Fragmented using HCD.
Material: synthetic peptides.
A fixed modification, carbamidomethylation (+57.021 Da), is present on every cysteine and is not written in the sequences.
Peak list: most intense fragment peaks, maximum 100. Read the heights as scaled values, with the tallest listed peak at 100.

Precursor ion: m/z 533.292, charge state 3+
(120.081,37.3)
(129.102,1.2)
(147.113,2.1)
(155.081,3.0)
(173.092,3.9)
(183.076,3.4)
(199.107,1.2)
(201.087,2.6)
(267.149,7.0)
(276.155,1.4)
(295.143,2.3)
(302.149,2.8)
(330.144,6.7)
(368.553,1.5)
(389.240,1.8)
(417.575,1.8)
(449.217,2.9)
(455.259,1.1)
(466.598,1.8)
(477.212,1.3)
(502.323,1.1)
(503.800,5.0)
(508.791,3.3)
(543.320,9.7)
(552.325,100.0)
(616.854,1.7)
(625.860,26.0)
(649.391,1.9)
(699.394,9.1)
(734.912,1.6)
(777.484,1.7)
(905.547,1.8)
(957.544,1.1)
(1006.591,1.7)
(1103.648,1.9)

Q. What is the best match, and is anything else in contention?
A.
1) EAFFPTQKFLLEK: almost certain

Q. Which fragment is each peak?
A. {"120.081": "Imm-F", "129.102": "y1-H2O+", "147.113": "y1+", "173.092": "a2+", "183.076": "b2-H2O+", "199.107": "internal PT", "201.087": "b2+", "267.149": "internal FF-CO", "276.155": "y2+", "295.143": "internal FF", "330.144": "b3-H2O+", "389.240": "y3+", "417.575": "y10+++", "455.259": "internal PTQK", "466.598": "y11+++", "477.212": "b4-H2O+", "502.323": "y4+", "503.800": "y8++", "543.320": "y9-H2O++", "552.325": "y9++", "616.854": "y10-H2O++", "625.860": "y10++", "649.391": "y5+", "699.394": "y11++", "734.912": "y12++", "777.484": "y6+", "905.547": "y7+", "1006.591": "y8+", "1103.648": "y9+"}